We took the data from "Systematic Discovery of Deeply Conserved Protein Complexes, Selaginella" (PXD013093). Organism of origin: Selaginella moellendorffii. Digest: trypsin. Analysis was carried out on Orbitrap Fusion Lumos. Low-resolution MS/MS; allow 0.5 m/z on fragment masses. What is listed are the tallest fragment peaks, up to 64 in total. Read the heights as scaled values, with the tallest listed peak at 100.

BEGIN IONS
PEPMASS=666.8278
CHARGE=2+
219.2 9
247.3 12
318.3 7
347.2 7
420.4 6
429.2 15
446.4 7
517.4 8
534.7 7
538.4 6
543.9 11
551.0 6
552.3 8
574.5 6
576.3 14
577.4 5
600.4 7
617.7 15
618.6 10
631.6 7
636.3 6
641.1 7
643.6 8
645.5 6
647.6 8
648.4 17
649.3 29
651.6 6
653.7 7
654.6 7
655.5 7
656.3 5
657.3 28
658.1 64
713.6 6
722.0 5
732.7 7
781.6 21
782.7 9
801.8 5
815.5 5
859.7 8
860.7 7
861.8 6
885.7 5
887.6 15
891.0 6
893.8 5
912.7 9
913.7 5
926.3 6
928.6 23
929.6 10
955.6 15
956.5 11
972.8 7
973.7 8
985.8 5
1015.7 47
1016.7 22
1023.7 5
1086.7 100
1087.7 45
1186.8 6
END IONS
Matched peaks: 219.2 a2; 247.3 b2; 318.3 b3; 538.4 y4; 543.9 y9^2; 617.7 y10^2; 648.4 b6-H2O; 658.1 p-H2O^2; 781.6 y6; 782.7 y6 M+1; 928.6 y7; 929.6 y7 M+1; 1015.7 y8; 1016.7 y8 M+1; 1023.7 b9; 1086.7 y9; 1087.7 y9 M+1; 1186.8 b10
Best candidate: VFASFNEDLYK
Assignment confidence: 99%
Chemical formula: C63H89N13O19
Calculated mass: 1331.6398 Da
Mass error: +1.0 ppm
Explained intensity: 53%
Bonds covered: 8 of 10
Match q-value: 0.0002